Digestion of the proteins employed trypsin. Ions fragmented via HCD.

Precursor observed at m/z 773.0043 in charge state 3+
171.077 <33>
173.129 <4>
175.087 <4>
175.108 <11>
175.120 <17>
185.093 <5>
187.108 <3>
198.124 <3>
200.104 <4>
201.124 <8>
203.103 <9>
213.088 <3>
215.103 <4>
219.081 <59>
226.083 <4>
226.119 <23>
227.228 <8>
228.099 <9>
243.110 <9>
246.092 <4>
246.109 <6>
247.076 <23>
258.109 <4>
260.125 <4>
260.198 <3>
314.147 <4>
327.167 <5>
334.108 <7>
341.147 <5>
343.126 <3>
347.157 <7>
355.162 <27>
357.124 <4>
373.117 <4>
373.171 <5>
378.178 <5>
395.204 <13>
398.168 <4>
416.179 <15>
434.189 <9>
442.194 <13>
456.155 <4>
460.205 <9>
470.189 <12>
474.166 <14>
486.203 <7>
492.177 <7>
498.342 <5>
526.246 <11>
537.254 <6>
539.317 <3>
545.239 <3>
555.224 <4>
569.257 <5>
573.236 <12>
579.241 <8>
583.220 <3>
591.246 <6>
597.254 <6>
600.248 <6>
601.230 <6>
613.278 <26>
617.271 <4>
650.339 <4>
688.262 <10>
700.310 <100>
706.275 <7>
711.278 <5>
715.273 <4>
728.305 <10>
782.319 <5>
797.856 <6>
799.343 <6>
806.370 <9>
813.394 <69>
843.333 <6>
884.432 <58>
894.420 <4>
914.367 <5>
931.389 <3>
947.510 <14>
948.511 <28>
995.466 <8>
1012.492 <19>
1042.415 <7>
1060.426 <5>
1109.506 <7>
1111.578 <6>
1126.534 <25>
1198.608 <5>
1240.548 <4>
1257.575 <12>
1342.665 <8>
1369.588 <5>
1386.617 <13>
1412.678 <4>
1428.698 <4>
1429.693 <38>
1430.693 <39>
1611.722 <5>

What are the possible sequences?
#1 DMSGTVDPQEMNQAISSMGYR | 99%

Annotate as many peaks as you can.
y1 175.120, y3 395.204, y4 526.246, y5 613.278, y6 700.310, y7 813.394, y8 884.432, y9 1012.492, y10 1126.534, y11 1257.575, y12 1386.617, y14 1611.722, y14++ 806.370, b2 247.076, b3 334.108, b5 492.177, b6 591.246, b7 706.275, b9 931.389, b10 1060.426, y3-NH3 378.178, y9-NH3 995.466, y10-NH3 1109.506, y11-NH3 1240.548, y12-NH3 1369.588, y14-NH3++ 797.856, b4-H2O 373.117, b5-H2O 474.166, b6-H2O 573.236, b7-H2O 688.262, b10-H2O 1042.415, a2 219.081, internal TV-CO 173.129, internal DP-CO 185.093, internal VD-CO 187.108, internal PQ-CO 198.124, internal QA 200.104, internal TV 201.124, internal DP 213.088, internal VD 215.103, internal PQ 226.119, internal SGT-H2O 228.099, internal NQ 243.110, internal MN 246.092, internal SGT 246.109, internal QE 258.109, internal NQA 314.147, internal DPQ 341.147, internal PQE 355.162, internal GTVD 373.171, internal DPQE 470.189, internal PQEM 486.203, internal PQEMN 600.248, internal PQEMNQ 728.305

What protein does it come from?
Sorcin (sri, F1R4I7), residues 107 to 127.